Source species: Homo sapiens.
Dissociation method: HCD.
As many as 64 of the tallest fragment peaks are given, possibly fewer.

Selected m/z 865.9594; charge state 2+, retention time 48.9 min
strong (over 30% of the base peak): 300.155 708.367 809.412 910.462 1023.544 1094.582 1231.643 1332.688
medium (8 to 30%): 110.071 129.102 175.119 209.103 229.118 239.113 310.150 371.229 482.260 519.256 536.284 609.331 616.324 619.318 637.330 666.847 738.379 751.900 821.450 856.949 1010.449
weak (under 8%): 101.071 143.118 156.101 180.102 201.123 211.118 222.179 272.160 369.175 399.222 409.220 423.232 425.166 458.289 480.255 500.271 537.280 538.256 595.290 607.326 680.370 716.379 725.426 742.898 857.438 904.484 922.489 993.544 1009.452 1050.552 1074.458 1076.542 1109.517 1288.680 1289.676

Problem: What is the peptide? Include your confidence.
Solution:
#1 IDAVTHALTATTPYTR - confident

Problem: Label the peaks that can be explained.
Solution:
- b11, 1094.582
- y9, 1023.544
- y8, 910.462
- y11, 1231.643
- b3, 300.155
- y12, 1332.688
- y7, 809.412
- b7, 708.367
- b6, 637.330
- y11++, 616.324
- imm. H, 110.071
- b2, 229.118
- y4, 536.284
- y12++, 666.847
- internal TH, 239.113
- y6, 738.379
- internal THA, 310.150
- y14++, 751.900
- y1, 175.119
- b8, 821.450
- internal HA, 209.103
- b6-H2O, 619.318
- a6, 609.331
- parent-H2O++, 856.949
- y4-NH3, 519.256
- a4, 371.229
- b5-H2O, 482.260
- a2, 201.123
- a7, 680.370
- parent-NH3++, 857.438
- internal THAL, 423.232
- b4, 399.222
- internal TH-CO, 211.118
- b5, 500.271
- b9, 922.489
- y14-H2O++, 742.898
- a3, 272.160
- b9-H2O, 904.484
- b10, 993.544
- y13++, 716.379
- internal AVTH, 409.220